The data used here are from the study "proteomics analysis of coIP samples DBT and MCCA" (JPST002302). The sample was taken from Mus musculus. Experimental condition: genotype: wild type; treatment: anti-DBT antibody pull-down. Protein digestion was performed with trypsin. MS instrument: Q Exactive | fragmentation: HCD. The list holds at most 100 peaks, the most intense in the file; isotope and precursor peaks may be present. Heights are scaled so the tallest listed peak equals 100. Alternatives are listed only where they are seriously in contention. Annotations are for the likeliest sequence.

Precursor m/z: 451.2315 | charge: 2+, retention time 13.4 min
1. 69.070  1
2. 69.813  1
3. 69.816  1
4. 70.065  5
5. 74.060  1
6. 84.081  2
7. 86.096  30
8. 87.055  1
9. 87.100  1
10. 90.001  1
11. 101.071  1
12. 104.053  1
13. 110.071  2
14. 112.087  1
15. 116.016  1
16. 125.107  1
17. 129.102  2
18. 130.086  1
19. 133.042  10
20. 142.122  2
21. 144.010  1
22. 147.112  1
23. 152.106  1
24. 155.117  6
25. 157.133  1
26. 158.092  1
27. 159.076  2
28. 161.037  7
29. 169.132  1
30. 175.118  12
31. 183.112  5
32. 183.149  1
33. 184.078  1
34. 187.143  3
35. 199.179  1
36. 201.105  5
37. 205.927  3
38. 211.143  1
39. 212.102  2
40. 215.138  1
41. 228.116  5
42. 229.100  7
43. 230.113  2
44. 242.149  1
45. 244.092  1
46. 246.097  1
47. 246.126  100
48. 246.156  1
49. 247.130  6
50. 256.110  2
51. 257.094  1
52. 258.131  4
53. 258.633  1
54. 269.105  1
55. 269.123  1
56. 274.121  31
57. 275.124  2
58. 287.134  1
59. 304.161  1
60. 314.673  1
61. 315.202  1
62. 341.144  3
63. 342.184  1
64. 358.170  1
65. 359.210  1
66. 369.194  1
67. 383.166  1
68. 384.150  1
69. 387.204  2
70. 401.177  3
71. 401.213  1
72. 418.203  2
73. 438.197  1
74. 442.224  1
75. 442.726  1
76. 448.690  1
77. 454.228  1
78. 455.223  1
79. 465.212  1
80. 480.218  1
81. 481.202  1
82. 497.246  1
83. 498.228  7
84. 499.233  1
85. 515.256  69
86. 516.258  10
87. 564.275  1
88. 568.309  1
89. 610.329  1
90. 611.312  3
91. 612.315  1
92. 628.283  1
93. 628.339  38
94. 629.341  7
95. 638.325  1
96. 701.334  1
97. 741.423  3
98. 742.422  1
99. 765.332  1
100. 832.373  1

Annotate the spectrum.
y1 175.12, y2 304.16, y3 418.20, y4 515.26, y4^2 258.13, y5 628.34, y5^2 314.67, y6 741.42, b2 274.12, b3 387.20, y1-17 158.09, y2-17 287.13, y3-17 401.18, y4-18 497.25, y4-17 498.23, y5-18 610.33, y5-17 611.31, b2-18 256.11, b3-18 369.19, a1 133.04, a2 246.13, a3 359.21, prec-18^2 442.22, IP-28 internal 183.15, IP internal 211.14, PN internal 212.10, NE internal 244.09, PNE internal 341.14, IPNE internal 454.23, immonium P 70.07, immonium L/I 86.10, immonium N 87.06, immonium R-17 112.09, immonium L/I 13C 87.10, a2 13C 247.13, y4^2 13C 258.63, b2 13C 275.12, prec-18^2 13C 442.73, y4-17 13C 499.23, y4 13C 516.26, y5-17 13C 612.32, y5 13C 629.34, y6 13C 742.42

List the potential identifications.
C[Carbamidomethyl]IIPNER, 99%

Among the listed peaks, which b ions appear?
b2 and b3.

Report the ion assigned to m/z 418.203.
For m/z 418.203, the assignment is y3: the last 3 residues (NER), charge 1+.

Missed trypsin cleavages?
Zero missed sites.

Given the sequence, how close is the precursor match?
The m/z calculates to 451.2316, so the error is -0.3 ppm.